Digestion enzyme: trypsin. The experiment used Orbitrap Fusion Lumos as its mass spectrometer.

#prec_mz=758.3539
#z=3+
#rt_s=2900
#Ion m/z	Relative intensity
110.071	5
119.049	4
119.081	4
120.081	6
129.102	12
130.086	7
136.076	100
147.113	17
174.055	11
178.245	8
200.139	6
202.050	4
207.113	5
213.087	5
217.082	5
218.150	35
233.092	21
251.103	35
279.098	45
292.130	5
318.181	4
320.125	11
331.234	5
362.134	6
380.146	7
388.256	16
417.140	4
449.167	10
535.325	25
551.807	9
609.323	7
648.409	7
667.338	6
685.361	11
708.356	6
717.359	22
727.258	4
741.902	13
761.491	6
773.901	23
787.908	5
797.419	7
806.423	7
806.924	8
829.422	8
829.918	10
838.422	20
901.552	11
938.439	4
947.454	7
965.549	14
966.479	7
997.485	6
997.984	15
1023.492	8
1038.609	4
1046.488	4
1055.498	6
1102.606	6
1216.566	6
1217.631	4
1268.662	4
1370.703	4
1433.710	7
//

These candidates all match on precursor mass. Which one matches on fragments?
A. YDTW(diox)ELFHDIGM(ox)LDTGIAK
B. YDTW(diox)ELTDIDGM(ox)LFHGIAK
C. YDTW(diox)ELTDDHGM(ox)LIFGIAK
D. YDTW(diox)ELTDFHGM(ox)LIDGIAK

YDTW(diox)ELTDDHGM(ox)LIFGIAK, candidate C. The counts of b and y ions that match are 14 for A, 16 for B, 22 for C and 16 for D.

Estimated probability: 0.90
Assigned peaks: imm. H = 110.07; imm. F = 120.08; y1-H2O+ = 129.10; y1-NH3+ = 130.09; imm. Y = 136.08; y1+ = 147.11; y2-H2O+ = 200.14; int. DT = 217.08; y2+ = 218.15; a2+ = 251.10; b2+ = 279.10; int. TW(diox)-CO = 292.13; int. IFG = 318.18; int. TW(diox) = 320.13; y3+ = 331.23; b3-H2O+ = 362.13; b3+ = 380.15; y4+ = 388.26; int. TW(diox)E = 449.17; y5+ = 535.33; y10++ = 551.81; y11++ = 609.32; y6+ = 648.41; y13-CH4SO++ = 685.36; y13-H2O++ = 708.36; y13++ = 717.36; b5+ = 727.26; y14-CH4SO++ = 741.90; y7+ = 761.49; y14++ = 773.90; y15-CH4SO++ = 806.42; y15-CH4SO++ M+1 = 806.92; y15-H2O++ = 829.42; y15-H2O++ M+1 = 829.92; y15++ = 838.42; y9-CH4SO+ = 901.55; y16++ = 947.45; y9+ = 965.55; y17++ = 997.98; y18-CH4SO++ = 1023.49; y10-CH4SO+ = 1038.61; y18-H2O++ = 1046.49; y18++ = 1055.50; y10+ = 1102.61; y11+ = 1217.63; y12-CH4SO+ = 1268.66; y13+ = 1433.71